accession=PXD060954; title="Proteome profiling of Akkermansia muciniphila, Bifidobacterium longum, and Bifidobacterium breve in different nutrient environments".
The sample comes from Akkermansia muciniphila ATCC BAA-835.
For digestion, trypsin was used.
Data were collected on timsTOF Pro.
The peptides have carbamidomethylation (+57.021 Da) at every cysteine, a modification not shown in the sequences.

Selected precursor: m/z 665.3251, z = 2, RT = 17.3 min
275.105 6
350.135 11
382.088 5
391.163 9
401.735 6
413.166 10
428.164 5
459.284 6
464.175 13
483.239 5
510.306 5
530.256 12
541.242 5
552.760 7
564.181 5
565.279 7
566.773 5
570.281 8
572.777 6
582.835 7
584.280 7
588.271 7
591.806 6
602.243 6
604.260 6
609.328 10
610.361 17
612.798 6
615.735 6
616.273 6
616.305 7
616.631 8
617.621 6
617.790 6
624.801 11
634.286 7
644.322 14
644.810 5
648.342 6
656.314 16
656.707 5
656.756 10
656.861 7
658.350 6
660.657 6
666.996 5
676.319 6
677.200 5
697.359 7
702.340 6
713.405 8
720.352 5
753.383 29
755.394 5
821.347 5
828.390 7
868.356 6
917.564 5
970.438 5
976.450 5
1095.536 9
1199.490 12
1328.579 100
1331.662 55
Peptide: SFDGGLGSSYLAR (99%)
Molecular formula: C58H88N16O20; Mass error: -0.3 ppm; Explained intensity: 17%; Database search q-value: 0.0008; Precursor neutral mass: 1328.636 Da
Peaks accounted for: {"y7": 753.383, "precursor-H2O^2": 656.314, "b5": 464.175, "b3": 350.135, "y5": 609.328, "y11": 1095.536, "b7": 634.286, "y12-H2O^2": 612.798, "b7-H2O": 616.273}